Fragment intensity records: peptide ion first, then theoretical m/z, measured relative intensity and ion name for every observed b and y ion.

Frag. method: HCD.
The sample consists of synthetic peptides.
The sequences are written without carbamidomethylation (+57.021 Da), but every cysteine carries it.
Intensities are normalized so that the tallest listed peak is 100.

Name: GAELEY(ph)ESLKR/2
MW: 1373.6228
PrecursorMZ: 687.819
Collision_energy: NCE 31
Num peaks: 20
129.066 47 b2
175.119 34 y1
258.108 76 b3
303.214 17 y2
371.193 13 b4
416.298 11 y3
438.205 9 y6^2
500.235 6 b5
502.726 19 y7^2
503.330 25 y4
559.268 99 y8^2
623.789 31 y9^2
632.373 31 y5
659.308 11 y10^2
743.265 2 b6
875.402 84 y6
1004.445 100 y7
1072.423 2 b9
1117.529 54 y8
1246.572 5 y9

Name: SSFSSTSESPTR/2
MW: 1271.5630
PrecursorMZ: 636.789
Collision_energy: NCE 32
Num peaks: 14
175.071 21 b2
175.119 5 y1
276.167 3 y2
322.140 12 b3
373.219 19 y3
409.172 10 b4
460.251 38 y4
549.757 2 y10^2
589.294 22 y5
676.326 56 y6
777.374 56 y7
864.406 78 y8
951.438 100 y9
1098.506 18 y10

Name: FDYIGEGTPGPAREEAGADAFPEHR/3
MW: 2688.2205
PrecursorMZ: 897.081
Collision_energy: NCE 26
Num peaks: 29
175.119 4 y1
263.103 13 b2
312.178 6 y2
426.166 37 b3
500.236 1 y9^2
538.273 9 y4
539.250 5 b4
596.271 1 b5
685.342 4 y5
725.314 3 b6
742.847 1 y13^2
756.379 13 y6
782.336 1 b7
826.892 4 y15^2
855.403 5 y16^2
871.406 4 y7
883.383 3 b8
903.930 89 y17^2
942.443 2 y8
954.453 11 y18^2
982.964 34 y19^2
999.464 5 y9
1047.485 12 y20^2
1070.501 4 y10
1075.996 88 y21^2
1076.484 100 b21^2
1132.538 17 y22^2
1214.070 5 y23^2
1271.583 1 y24^2

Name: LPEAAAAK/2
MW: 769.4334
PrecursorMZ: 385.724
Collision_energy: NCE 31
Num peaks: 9
147.113 18 y1
211.144 5 b2
218.150 17 y2
289.187 12 y3
329.182 100 y7^2
360.224 10 y4
431.261 33 y5
560.304 36 y6
657.357 26 y7